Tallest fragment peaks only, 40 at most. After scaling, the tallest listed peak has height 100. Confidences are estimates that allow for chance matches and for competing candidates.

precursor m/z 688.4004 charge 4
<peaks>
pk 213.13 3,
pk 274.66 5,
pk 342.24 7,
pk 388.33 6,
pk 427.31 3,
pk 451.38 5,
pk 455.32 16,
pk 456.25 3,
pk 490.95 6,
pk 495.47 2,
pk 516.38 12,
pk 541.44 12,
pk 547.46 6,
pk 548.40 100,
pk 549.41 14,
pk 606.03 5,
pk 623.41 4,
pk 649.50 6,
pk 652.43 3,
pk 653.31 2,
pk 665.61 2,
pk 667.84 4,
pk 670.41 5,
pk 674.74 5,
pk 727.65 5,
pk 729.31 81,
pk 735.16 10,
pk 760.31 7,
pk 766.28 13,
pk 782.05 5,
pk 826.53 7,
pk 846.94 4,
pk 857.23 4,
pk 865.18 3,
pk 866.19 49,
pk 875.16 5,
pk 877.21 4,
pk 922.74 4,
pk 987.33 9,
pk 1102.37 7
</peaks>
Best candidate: IVELPAPADFLSLSSETK(tmtpro)PK(tmtpro)
Reliability: high
Monoisotopic mass: 2749.5763 Da | Precursor error: -1.4 ppm | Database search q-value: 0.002 | Residues the ladder does not order: I1-V2, P5-A6, P7-S14
Fragment annotation: b2 (213.13); b3 (342.24); y1 (451.38); b4 (455.32); b4 isotope (456.25); y3++ (490.95); y4++ (541.44); y2 (548.40); y2 isotope (549.41); y5++ (606.03); b6 (623.41); y6++ (649.50); b14++ (727.65); y16+++ (766.28); b16-H2O++ (826.53); b18++ (1102.37)

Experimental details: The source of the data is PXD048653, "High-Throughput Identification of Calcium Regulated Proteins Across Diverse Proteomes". Organism of origin: Homo sapiens. Conditions of this sample: strain: HEK293T; material: cell lysate, soluble fraction after heating; treatment: thermal gradient 42-62 °C (PISA); fraction: 2. Cleavage enzyme: trypsin. The instrument was Orbitrap Eclipse, and the fragmentation method was CID. Fragments were measured at unit resolution, so match them within 0.5 m/z.